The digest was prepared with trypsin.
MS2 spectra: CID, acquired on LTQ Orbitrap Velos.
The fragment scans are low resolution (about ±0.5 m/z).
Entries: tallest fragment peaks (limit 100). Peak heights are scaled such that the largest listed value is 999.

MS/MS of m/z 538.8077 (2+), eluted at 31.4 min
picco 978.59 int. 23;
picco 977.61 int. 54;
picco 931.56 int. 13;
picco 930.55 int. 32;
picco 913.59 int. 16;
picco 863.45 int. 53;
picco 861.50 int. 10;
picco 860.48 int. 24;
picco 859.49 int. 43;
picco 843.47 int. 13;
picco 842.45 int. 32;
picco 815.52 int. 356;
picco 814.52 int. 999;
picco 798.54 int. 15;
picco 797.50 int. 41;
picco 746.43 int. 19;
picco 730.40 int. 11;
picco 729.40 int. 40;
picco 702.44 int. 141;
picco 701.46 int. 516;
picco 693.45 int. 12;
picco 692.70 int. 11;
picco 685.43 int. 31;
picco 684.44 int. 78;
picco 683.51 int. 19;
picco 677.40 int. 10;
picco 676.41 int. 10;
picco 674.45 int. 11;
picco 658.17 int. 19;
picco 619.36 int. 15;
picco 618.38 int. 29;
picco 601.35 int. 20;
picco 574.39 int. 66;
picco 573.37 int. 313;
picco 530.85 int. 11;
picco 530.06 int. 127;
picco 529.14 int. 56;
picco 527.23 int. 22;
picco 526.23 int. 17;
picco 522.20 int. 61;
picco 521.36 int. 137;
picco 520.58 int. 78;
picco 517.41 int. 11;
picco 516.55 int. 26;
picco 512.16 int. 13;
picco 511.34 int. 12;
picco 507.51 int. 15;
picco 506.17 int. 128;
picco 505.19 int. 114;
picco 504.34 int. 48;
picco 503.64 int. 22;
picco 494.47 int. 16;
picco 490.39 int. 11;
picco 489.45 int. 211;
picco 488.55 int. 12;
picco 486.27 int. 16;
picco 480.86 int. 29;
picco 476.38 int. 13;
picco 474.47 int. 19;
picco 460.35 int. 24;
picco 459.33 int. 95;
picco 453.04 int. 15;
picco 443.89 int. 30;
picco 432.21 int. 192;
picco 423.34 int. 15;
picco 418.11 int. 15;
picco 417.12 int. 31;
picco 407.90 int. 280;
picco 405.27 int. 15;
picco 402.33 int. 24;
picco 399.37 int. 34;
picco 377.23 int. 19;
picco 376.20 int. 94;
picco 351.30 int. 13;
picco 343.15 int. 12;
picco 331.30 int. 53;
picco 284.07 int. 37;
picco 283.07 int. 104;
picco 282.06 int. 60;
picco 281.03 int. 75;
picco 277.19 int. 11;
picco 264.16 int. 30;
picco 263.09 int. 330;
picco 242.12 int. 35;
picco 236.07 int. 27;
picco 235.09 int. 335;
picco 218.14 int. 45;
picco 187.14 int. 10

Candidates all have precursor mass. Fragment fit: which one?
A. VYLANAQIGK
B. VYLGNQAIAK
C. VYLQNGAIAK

C fits best.

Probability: 99%
Identified fragments: {"218.14": "y2", "235.09": "a2", "263.09": "b2", "331.30": "y3", "376.20": "b3", "377.23": "b3 13C", "402.33": "y4", "407.90": "y8++", "459.33": "y5", "460.35": "y5 13C", "489.45": "y9++", "504.34": "b4", "530.06": "parent-H2O++", "573.37": "y6", "574.39": "y6 13C", "618.38": "b5", "619.36": "b5 13C", "684.44": "y7-NH3", "685.43": "y7-NH3 13C", "701.46": "y7", "702.44": "y7 13C", "729.40": "b7-NH3", "730.40": "b7-NH3 13C", "797.50": "y8-NH3", "798.54": "y8-NH3 13C", "814.52": "y8", "815.52": "y8 13C", "842.45": "b8-NH3", "843.47": "b8-NH3 13C", "859.49": "b8", "860.48": "b8 13C", "930.55": "b9", "931.56": "b9 13C", "977.61": "y9", "978.59": "y9 13C"}